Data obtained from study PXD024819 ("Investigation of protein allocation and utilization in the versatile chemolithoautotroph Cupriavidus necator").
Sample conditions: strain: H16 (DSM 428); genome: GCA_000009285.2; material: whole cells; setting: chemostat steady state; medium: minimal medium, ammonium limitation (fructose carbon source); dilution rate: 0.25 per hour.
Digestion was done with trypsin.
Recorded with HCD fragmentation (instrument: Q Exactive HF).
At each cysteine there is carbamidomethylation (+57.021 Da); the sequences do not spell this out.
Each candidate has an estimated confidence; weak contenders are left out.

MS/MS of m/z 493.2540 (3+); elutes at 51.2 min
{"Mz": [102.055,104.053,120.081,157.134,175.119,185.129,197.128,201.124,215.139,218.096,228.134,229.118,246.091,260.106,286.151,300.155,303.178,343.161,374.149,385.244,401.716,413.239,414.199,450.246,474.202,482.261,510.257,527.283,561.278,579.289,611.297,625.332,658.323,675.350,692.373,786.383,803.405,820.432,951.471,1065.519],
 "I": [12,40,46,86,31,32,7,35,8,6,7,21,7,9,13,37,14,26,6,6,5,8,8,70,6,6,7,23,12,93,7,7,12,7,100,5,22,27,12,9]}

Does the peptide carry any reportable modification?
No modifications to list.

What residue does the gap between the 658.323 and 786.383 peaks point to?
A gap of 128.060 fits glutamine (Q), residue mass 128.059.

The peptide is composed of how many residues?
It contains 12 residues.

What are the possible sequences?
ALDLNMQLEFQR
ID confidence: 0.99
Other contenders: none close

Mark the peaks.
175.119  y1
303.178  y2
450.246  y3
579.289  y4
692.373  y5
820.432  y6
951.471  y7
1065.519  y8
185.129  b2
300.155  b3
413.239  b4
527.283  b5
658.323  b6
786.383  b7
286.151  y2-NH3
561.278  y4-H2O
675.350  y5-NH3
803.405  y6-NH3
401.716  y6-H2O^2
510.257  b5-NH3
157.134  a2
385.244  a4
201.124  int. LD-CO
218.096  int. NM-CO
228.134  int. LN
229.118  int. LD
246.091  int. NM
260.106  int. MQ
343.161  int. DLN
374.149  int. NMQ
474.202  int. DLNM
102.055  imm E
104.053  imm M
120.081  imm F

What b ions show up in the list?
b2, b3, b4, b5, b6 and b7.

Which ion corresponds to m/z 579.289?
The signal at m/z 579.289 corresponds to y4, namely the last 4 residues (EFQR), charge 1+.

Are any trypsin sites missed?
Zero missed sites.